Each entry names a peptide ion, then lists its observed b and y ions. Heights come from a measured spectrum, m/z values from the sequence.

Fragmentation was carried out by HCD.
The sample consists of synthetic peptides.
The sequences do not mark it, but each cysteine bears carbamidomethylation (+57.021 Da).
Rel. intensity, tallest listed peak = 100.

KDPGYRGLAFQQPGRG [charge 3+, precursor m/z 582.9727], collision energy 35
<peaks>
- 193.611/2 <y(4)++>
- 232.140/1 <y(2)>
- 244.129/12 <b(2)>
- 289.162/1 <y(3)>
- 341.182/1 <b(3)>
- 359.188/1 <b(6)++>
- 386.215/19 <y(4)>
- 395.204/1 <y(7)++>
- 398.203/1 <b(4)>
- 444.240/1 <b(8)++>
- 479.759/1 <b(9)++>
- 514.273/6 <y(5)>
- 553.293/1 <b(10)++>
- 593.826/1 <y(11)++>
- 617.322/1 <b(11)++>
- 642.332/4 <y(6)>
- 675.357/1 <y(12)++>
- 703.868/4 <y(13)++>
- 717.368/1 <b(6)>
- 752.394/100 <y(14)++>
- 789.400/2 <y(7)>
- 809.908/4 <y(15)++>
- 860.437/2 <y(8)>
- 958.510/1 <b(9)>
- 973.521/1 <y(9)>
- 1030.543/3 <y(10)>
- 1233.637/1 <b(11)>
</peaks>

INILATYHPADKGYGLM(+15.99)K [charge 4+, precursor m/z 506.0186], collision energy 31
<peaks>
- 147.113/21 <y(1)>
- 228.134/100 <b(2)>
- 294.148/10 <y(2)>
- 341.218/24 <b(3)>
- 365.855/3 <y(10)+++>
- 406.720/3 <y(7)++>
- 411.541/3 <y(11)+++>
- 464.254/13 <y(4)>
- 465.896/6 <y(12)+++>
- 499.752/2 <y(9)++>
- 523.257/39 <y(14)+++>
- 548.279/36 <y(10)++>
- 560.952/12 <y(15)+++>
- 605.317/3 <b(11)++>
- 616.808/25 <y(11)++>
- 627.317/6 <y(5)>
- 684.339/11 <y(6)>
- 698.340/16 <y(12)++>
- 748.864/30 <y(13)++>
- 784.382/79 <y(14)++>
- 812.433/4 <y(7)>
- 840.924/42 <y(15)++>
- 1095.550/26 <y(10)>
</peaks>

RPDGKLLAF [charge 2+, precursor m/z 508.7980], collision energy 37
<peaks>
- 166.086/94 <y(1)>
- 237.123/59 <y(2)>
- 254.161/16 <b(2)>
- 277.656/4 <b(5)++>
- 334.198/45 <b(6)++>
- 350.207/2 <y(3)>
- 369.188/60 <b(3)>
- 390.740/33 <b(7)++>
- 426.210/15 <b(4)>
- 463.292/1 <y(4)>
- 554.305/100 <b(5)>
- 648.408/1 <y(6)>
- 667.389/91 <b(6)>
- 763.435/4 <y(7)>
- 780.473/36 <b(7)>
- 851.510/9 <b(8)>
- 860.488/1 <y(8)>
</peaks>

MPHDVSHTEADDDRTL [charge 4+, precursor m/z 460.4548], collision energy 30
<peaks>
- 132.102/39 <y(1)>
- 233.150/10 <y(2)>
- 345.484/25 <b(9)+++>
- 366.159/8 <b(3)>
- 389.251/57 <y(3)>
- 402.677/13 <b(7)++>
- 453.200/13 <b(8)++>
- 504.278/100 <y(4)>
- 517.722/29 <b(9)++>
- 536.223/24 <b(14)+++>
- 537.573/15 <y(14)+++>
- 553.240/21 <b(10)++>
- 569.924/57 <y(15)+++>
- 610.754/19 <b(11)++>
- 619.305/83 <y(5)>
- 734.332/25 <y(6)>
- 737.326/10 <y(13)++>
- 805.369/26 <y(7)>
- 805.856/14 <y(14)++>
- 934.411/11 <y(8)>
</peaks>

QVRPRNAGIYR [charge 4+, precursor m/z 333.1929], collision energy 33
<peaks>
- 175.119/100 <y(1)>
- 319.198/6 <b(5)++>
- 338.182/98 <y(2)>
- 368.212/24 <y(9)+++>
- 376.220/5 <b(6)++>
- 401.235/6 <y(10)+++>
- 440.249/17 <b(8)++>
- 451.266/13 <y(3)>
- 473.764/16 <y(8)++>
- 481.288/4 <b(4)>
- 508.288/10 <y(4)>
- 579.325/6 <y(5)>
- 693.368/3 <y(6)>
</peaks>

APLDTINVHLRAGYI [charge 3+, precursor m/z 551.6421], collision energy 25
<peaks>
- 132.102/12 <y(1)>
- 169.097/24 <b(2)>
- 282.181/8 <b(3)>
- 295.165/2 <y(2)>
- 397.208/5 <b(4)>
- 415.238/6 <y(7)++>
- 464.772/2 <y(8)++>
- 481.259/4 <b(9)++>
- 498.256/1 <b(5)>
- 521.793/6 <y(9)++>
- 578.335/6 <y(10)++>
- 579.325/6 <y(5)>
- 628.859/22 <y(11)++>
- 679.881/2 <b(13)++>
- 686.373/67 <y(12)++>
- 692.409/8 <y(6)>
- 725.383/2 <b(7)>
- 742.915/100 <y(13)++>
- 761.412/4 <b(14)++>
- 791.441/19 <y(14)++>
- 829.468/10 <y(7)>
- 928.536/2 <y(8)>
- 1042.579/3 <y(9)>
</peaks>